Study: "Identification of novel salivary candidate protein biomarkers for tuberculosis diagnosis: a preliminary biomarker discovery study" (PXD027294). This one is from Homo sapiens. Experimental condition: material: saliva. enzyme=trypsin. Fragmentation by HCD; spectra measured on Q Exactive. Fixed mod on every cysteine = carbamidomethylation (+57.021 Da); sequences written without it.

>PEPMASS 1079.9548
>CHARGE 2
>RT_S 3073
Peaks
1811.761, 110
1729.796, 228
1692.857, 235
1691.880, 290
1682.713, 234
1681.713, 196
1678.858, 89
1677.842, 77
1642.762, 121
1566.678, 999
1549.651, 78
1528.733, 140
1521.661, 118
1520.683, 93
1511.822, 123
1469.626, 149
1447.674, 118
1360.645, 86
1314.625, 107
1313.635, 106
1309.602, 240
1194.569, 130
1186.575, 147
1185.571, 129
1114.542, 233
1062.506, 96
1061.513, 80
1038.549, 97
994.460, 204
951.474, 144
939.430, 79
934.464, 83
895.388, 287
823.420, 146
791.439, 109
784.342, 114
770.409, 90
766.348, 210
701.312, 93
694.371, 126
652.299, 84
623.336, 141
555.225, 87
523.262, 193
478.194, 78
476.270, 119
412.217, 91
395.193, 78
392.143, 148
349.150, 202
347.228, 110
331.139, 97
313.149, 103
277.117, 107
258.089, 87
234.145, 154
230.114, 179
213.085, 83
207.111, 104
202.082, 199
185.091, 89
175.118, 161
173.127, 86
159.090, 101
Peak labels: y1 at 175.118; y4 at 523.262; y5 at 652.299; y6 at 766.348; y7 at 895.388; y8 at 994.460; y10 at 1194.569; y11 at 1309.602; y12 at 1469.626; y13 at 1566.678; y14 at 1681.713; b2 at 202.082; b3 at 349.150; b4 at 478.194; y13-NH3 at 1549.651; b3-H2O at 331.139; internal FED at 392.143; y14 M+1 at 1682.713
Best match: NSFEDPCS[+27.9949]LSVENENYAR
Certainty: 85%
Not ruled out: something unlisted 15%
Elemental formula: C89H131N25O36S
Matched intensity: 41%
Bond coverage: 13 of 17
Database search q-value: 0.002
Source protein: Mucin-5B (MUC5B, Q9HC84)
Observed mass: 2157.895 Da